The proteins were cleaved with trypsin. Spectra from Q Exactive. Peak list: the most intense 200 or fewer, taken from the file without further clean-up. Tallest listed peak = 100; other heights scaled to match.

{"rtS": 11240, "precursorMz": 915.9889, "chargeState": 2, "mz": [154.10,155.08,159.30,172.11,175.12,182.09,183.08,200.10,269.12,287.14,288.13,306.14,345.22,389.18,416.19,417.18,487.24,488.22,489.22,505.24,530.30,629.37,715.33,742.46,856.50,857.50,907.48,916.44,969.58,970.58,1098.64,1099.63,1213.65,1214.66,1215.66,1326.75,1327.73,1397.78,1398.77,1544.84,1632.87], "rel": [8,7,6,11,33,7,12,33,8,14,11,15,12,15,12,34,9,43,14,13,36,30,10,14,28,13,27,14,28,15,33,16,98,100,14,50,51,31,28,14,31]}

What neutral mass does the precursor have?
The neutral mass is 1829.963 Da, from (m/z − 1.00728) × 2.

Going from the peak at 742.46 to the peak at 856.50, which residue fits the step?
Observed 114.04, residue mass 114.04, matched to asparagine (N).

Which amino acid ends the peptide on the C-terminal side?
The residue is arginine (R).

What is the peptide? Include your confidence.
QASFAIDELNLVANGLR
Posterior probability: 0.99

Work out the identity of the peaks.
172.11: a2, 175.12: y1, 182.09: b2-H2O, 183.08: b2-NH3, 200.10: b2, 269.12: b3-H2O, 287.14: b3, 288.13: int(ASF-H2O), 306.14: int(ASF), 345.22: y3, 416.19: b4-H2O, 417.18: b4-NH3, 487.24: b5-H2O, 488.22: b5-NH3, 489.22: b5-NH3+i, 505.24: b5, 530.30: y5, 629.37: y6, 715.33: b7-H2O, 742.46: y7, 856.50: y8, 857.50: y8+i, 907.48: parent-NH3^2, 969.58: y9, 1098.64: y10, 1099.63: y10+i, 1213.65: y11, 1214.66: y11+i, 1215.66: y11+2i, 1326.75: y12, 1397.78: y13, 1544.84: y14

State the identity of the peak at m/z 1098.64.
m/z 1098.64 is assigned as y10, that is, the last 10 residues (ELNLVANGLR), charge 1+.

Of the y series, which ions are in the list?
y1, y3, y5, y6, y7, y8, y9, y10, y11, y12, y13 and y14.

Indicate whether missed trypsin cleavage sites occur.
There are none.

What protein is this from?
Probable chemotaxis transducer (wspA, Q9HXT3), residues 518 to 534.